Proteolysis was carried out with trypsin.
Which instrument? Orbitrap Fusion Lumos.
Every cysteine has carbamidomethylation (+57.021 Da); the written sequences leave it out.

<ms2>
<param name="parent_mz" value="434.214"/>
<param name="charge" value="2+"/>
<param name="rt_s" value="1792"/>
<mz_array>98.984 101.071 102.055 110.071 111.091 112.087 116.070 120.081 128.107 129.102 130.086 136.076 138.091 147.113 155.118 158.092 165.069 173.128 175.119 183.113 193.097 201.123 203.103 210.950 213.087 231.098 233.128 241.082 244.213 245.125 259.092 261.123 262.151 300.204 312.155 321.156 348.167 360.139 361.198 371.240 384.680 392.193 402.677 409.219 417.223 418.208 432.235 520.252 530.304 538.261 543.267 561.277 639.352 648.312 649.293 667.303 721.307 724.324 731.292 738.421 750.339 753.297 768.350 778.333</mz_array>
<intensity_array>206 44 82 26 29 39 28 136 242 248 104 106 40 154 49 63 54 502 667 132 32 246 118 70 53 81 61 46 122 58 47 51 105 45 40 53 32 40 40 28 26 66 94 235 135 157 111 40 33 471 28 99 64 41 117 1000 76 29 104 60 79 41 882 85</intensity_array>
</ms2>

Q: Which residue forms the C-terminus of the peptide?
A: Arginine [R].

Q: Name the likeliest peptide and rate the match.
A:
- VTEEFSR: 0.99

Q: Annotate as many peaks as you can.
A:
  102.06 immonium E
  112.09 immonium R-NH3
  120.08 immonium F
  158.09 y1-NH3+
  173.13 a2+
  175.12 y1+
  183.11 b2-H2O+
  201.12 b2+
  203.10 int TE-CO
  213.09 int TE-H2O
  231.10 int TE
  241.08 int EE-H2O
  245.13 y2-NH3+
  259.09 int EE
  261.12 y4-NH3++
  262.15 y2+
  312.16 b3-H2O+
  360.14 int TEE
  384.68 y6++
  392.19 y3-NH3+
  409.22 y3+
  520.25 y4-H2O+
  538.26 y4+
  649.29 y5-H2O+
  667.30 y5+
  750.34 y6-H2O+
  768.35 y6+